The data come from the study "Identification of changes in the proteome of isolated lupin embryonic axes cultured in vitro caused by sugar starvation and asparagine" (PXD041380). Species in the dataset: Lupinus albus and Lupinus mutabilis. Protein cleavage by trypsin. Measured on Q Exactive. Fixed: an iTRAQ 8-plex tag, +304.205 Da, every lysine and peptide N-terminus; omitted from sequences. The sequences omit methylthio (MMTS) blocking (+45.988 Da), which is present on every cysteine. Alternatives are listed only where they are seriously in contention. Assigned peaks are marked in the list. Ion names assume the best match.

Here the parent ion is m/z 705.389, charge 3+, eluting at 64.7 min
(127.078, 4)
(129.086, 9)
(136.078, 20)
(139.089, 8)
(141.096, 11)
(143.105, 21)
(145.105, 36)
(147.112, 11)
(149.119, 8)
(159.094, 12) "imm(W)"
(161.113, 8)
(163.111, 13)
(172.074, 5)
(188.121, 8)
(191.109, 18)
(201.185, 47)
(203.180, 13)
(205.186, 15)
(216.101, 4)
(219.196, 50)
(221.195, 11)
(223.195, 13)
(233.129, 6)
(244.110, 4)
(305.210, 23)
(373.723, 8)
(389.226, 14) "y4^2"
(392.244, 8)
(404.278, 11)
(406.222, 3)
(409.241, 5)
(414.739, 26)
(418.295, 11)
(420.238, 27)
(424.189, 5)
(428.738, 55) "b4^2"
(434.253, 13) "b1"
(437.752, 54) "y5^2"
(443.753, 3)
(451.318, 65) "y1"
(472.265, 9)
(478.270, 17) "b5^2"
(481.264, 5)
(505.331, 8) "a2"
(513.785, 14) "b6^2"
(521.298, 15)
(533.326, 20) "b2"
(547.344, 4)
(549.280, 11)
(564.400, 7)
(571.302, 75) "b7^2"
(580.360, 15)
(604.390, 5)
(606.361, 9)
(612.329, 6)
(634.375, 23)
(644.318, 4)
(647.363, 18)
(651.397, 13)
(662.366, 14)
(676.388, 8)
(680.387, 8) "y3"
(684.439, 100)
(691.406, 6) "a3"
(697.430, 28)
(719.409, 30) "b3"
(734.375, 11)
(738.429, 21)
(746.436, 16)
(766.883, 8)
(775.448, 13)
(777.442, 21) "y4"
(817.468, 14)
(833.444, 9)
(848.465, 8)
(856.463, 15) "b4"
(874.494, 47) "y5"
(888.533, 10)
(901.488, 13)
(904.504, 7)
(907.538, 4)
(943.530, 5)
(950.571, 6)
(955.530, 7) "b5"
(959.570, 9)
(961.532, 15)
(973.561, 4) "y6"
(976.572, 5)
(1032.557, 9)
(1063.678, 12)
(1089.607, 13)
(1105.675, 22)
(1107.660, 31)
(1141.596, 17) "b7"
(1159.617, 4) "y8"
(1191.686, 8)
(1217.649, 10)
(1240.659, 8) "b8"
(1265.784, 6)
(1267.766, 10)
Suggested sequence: EVWHVADVPPNDK
Confidence: 99%
Chemical formula: C82[13C]14H148N24[15N]2O27 | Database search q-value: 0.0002 | Neutral mass: 2113.145 Da | Order not shown by the fragments: N11-D12